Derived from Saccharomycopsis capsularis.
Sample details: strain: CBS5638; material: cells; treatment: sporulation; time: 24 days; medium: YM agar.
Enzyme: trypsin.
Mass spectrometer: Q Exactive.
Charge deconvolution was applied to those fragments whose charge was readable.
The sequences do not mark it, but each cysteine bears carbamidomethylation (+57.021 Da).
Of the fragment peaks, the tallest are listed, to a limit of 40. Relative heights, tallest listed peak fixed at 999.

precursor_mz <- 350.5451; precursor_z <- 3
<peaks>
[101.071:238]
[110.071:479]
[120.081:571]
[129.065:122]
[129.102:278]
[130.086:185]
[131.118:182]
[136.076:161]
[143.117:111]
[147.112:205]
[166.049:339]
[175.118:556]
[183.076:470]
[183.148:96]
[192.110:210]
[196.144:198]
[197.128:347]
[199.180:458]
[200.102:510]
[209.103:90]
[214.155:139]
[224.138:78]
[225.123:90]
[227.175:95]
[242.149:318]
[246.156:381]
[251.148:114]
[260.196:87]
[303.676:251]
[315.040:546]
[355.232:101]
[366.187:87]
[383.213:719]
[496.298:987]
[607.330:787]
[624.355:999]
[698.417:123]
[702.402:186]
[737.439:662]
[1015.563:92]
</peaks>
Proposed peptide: AQILQIHAR 99%
Matched intensity: 66%
Cleavages seen: 7 of 8
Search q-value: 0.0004
Neutral mass: 1048.613 Da
Explained peaks:
624.355  y5
496.298  y4
607.330  y5-NH3
383.213  y3
737.439  y6
175.118  y1
200.102  b2
110.071  immonium H
183.076  b2-NH3
199.180  int. IL-CO
246.156  y2
242.149  int. QI
101.071  immonium Q
192.110  y3++
214.155  int. QI-CO
251.148  int. IH
355.232  int. QIL
227.175  int. IL
209.103  int. HA
366.187  y3-NH3